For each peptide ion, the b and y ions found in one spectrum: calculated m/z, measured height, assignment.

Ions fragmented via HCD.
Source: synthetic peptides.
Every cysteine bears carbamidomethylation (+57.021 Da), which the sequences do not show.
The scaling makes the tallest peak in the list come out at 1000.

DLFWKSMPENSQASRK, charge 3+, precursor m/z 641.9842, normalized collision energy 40
1234.584 [317][y11] 1147.552 [89][y10]
1016.512 [842][y9] 919.459 [236][y8]
889.420 [140][b15 2+] 790.417 [639][y7]
777.393 [349][b6] 690.361 [67][b5]
681.843 [140][y12 2+] 676.374 [579][y6]
589.342 [445][y5] 574.280 [89][y10 2+]
562.266 [115][b4] 508.760 [368][y9 2+]
461.283 [753][y4] 390.246 [290][y3]
376.187 [432][b3] 338.690 [67][y6 2+]
229.118 [1000][b2] 147.113 [700][y1]

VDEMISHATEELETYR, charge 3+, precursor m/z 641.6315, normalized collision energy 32
1335.618 [344][y11] 1248.585 [209][y10]
1242.531 [140][b11] 1111.527 [804][y9]
1040.490 [833][y8] 984.445 [64][b9]
939.442 [382][y7] 912.409 [923][y15 2+]
854.896 [849][y14 2+] 810.399 [448][y6]
790.375 [391][y13 2+] 724.854 [275][y12 2+]
681.357 [586][y5] 668.312 [570][y11 2+]
624.796 [546][y10 2+] 568.273 [891][y4]
475.186 [115][b4] 439.230 [614][y3]
344.145 [476][b3] 338.182 [215][y2]
215.103 [1000][b2] 175.119 [800][y1]

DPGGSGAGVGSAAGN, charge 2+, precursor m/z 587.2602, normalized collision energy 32
1041.460 [82][b14] 984.438 [190][b13]
913.401 [214][b12] 842.364 [202][b11]
755.332 [163][b10] 698.310 [484][b9]
632.300 [26][y8] 599.242 [318][b8]
575.278 [14][y7] 542.221 [242][b7]
476.210 [82][y6] 471.183 [60][b6]
419.188 [16][y5] 414.162 [64][b5]
332.156 [83][y4] 327.130 [39][b4]
270.108 [39][b3] 261.119 [303][y3]
213.087 [43][b2] 190.082 [809][y2]
133.061 [1000][y1]

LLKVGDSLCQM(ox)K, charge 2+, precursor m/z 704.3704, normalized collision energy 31
1294.649 [9][y11] 1261.628 [12][b11]
1181.565 [163][y10] 1114.593 [24][b10]
1053.470 [588][y9] 986.534 [19][b9]
954.402 [747][y8] 897.380 [87][y7]
826.503 [31][b8] 782.354 [221][y6]
713.419 [22][b7] 647.828 [200][y11 2+]
631.318 [46][b11 2+] 626.387 [98][b6]
591.286 [1000][y10 2+] 582.237 [146][y4]
557.800 [11][b10 2+] 527.239 [7][y9 2+]
511.360 [64][b5] 454.339 [576][b4]
422.207 [54][y3] 355.270 [167][b3]
294.148 [117][y2] 227.175 [173][b2]
147.113 [61][y1]

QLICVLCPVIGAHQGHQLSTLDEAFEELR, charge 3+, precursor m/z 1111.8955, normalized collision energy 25
1744.850 [22][y15] 1550.770 [27][y13]
1546.768 [265][y27 2+] 1490.226 [491][y26 2+]
1422.711 [54][y12] 1410.211 [193][y25 2+]
1360.677 [686][y24 2+] 1309.627 [65][y11]
1304.135 [695][y23 2+] 1224.119 [1000][y22 2+]
1222.595 [20][y10] 1221.125 [13][b22 2+]
1196.653 [33][b10] 1175.593 [37][y21 2+]
1126.059 [152][y20 2+] 1121.547 [15][y9]
1083.569 [22][b9] 1069.517 [393][y19 2+]
1056.546 [22][b19 2+] 1041.006 [35][y18 2+]
1013.030 [26][b18 2+] 1008.463 [34][y8]
1005.487 [70][y17 2+] 956.488 [30][b17 2+]
936.958 [47][y16 2+] 893.436 [89][y7]
887.448 [125][b7] 844.418 [20][y14 2+]
764.394 [36][y6] 727.417 [118][b6]
693.357 [24][y5] 614.333 [224][b5]
515.265 [89][b4] 417.246 [21][y3]
355.234 [297][b3] 288.203 [50][y2]
242.150 [310][b2] 175.119 [30][y1]

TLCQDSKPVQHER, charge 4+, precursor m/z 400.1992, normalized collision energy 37
1095.554 [22][y9] 980.527 [51][y8]
893.495 [36][y7] 765.400 [1000][y6]
692.325 [12][y11 2+] 668.347 [225][y5]
569.279 [413][y4] 548.281 [25][y9 2+]
490.767 [35][y8 2+] 447.251 [37][y7 2+]
441.220 [356][y3] 432.212 [15][b11 3+]
383.204 [259][y6 2+] 334.677 [42][y5 2+]
304.162 [141][y2] 221.114 [49][y3 2+]
215.139 [46][b2] 175.119 [302][y1]

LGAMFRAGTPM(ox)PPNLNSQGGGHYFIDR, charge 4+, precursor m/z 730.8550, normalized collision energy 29
1350.619 [28][y12] 1236.576 [20][y11]
1149.554 [162][b11] 1149.544 [162][y10]
1021.485 [58][y9] 1008.473 [19][y18 2+]
964.464 [28][y8] 959.947 [24][y17 2+]
936.443 [37][y26 3+] 917.436 [20][y25 3+]
905.466 [246][b9] 893.757 [25][y24 3+]
886.435 [1000][b17 2+] 886.429 [1000][y16 2+]
850.421 [56][y6] 850.077 [20][y23 3+]
837.903 [212][y15 2+] 804.419 [38][b8]
801.054 [13][y22 3+] 789.376 [42][y14 2+]
747.397 [22][b7] 732.355 [42][y13 2+]
713.362 [89][y5] 675.813 [42][y12 2+]
672.651 [88][y18 3+] 640.300 [13][y17 3+]
618.791 [34][y11 2+] 591.289 [904][y16 3+]
575.281 [116][b11 2+] 575.275 [116][y10 2+]
558.938 [58][y15 3+] 550.298 [64][y4]
511.246 [15][y9 2+] 501.763 [63][b10 2+]
482.735 [12][y8 2+] 454.225 [7][y7 2+]
453.237 [17][b9 2+] 425.714 [32][y6 2+]
403.230 [33][y3] 373.190 [16][b4]
290.146 [20][y2] 242.150 [102][b3]
175.119 [120][y1] 171.113 [127][b2]

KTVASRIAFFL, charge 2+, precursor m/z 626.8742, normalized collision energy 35
1124.646 [1000][y10] 1121.647 [46][b10]
1023.599 [947][y9] 974.578 [260][b9]
924.530 [648][y8] 853.493 [246][y7]
827.510 [166][b8] 766.461 [59][y6]
756.473 [52][b7] 643.389 [81][b6]
610.360 [12][y5] 561.327 [111][b10 2+]
497.276 [17][y4] 487.793 [227][b9 2+]
487.287 [11][b5] 426.239 [17][y3]
414.259 [166][b8 2+] 400.255 [82][b4]
378.740 [20][b7 2+] 329.218 [62][b3]
322.198 [48][b6 2+] 279.170 [393][y2]
230.150 [191][b2] 132.102 [161][y1]